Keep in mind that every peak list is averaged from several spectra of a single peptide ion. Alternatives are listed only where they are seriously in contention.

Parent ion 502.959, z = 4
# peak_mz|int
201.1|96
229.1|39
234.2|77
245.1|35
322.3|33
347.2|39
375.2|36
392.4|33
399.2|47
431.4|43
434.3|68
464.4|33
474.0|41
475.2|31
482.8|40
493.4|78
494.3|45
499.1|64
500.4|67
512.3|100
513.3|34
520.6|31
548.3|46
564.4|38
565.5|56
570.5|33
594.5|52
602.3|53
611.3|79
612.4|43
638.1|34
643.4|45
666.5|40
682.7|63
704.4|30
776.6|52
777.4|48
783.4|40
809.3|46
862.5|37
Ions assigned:
234.2  y2
245.1  b2
347.2  y3
434.3  y4
564.4  b5
565.5  y5
594.5  y10^2
638.1  y11^2 or y17^3
666.5  y12^2
809.3  y15^2
862.5  y7
Best hit: PM(ox)FGDNGSGMHC(cam)HMSLSK (0.95)
Modified residues: oxidation on M2 and carbamidomethylation on C12
Theoretical neutral mass: 2007.8060 Da
Matched intensity: 27%
Protein match: Glutamine synthetase (glnA, P0A9C5)
Location: 260-277

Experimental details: Material from Escherichia coli was analysed. Fragmentation was carried out by HCD. Expect fragment mass errors of up to 0.5 m/z.